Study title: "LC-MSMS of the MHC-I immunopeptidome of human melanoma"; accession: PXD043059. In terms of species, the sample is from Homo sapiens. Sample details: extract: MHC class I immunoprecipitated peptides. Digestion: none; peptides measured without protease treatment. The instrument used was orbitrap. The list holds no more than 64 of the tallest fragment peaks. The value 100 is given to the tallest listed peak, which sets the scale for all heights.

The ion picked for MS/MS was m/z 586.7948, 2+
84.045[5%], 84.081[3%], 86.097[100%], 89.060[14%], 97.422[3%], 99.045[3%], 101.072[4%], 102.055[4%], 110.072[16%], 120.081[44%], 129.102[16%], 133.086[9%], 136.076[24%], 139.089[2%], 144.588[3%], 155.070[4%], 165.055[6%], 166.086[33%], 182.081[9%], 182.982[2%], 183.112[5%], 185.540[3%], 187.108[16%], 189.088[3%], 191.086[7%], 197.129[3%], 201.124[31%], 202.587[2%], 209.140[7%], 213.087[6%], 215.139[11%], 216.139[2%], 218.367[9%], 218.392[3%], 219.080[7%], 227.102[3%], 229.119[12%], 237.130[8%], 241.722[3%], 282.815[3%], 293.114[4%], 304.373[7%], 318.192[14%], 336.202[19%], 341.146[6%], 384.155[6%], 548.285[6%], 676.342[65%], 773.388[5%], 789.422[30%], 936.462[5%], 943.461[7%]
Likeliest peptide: HVVPDQLM[Oxidation]AF
Chance of being right: 99%
Modified residues: oxidation on M8
Theoretical neutral mass: 1171.5696 Da
Mass error: +4.7 ppm
Intensity explained: 63%
Bond coverage: 7 of 9
Source protein: Macrophage migration inhibitory factor (MIF, P14174)
Protein's organism: Homo sapiens
Measured neutral mass: 1171.575 Da
Residues the ladder does not order: H1-V2, P4-D5
Peaks accounted for: 84.045 -> Imm-Q-NH3; 86.097 -> Imm-L/I; 101.072 -> Imm-Q; 110.072 -> Imm-H; 120.081 -> Imm-F; 166.086 -> y1; 191.086 -> internal-M[Oxidation]A-CO; 197.129 -> internal-VP; 209.140 -> a2; 213.087 -> internal-PD; 219.080 -> internal-M[Oxidation]A; 237.130 -> b2; 318.192 -> b3-H2O; 336.202 -> b3; 341.146 -> internal-PDQ; 384.155 -> y3; 548.285 -> b5; 676.342 -> b6; 789.422 -> b7; 936.462 -> b8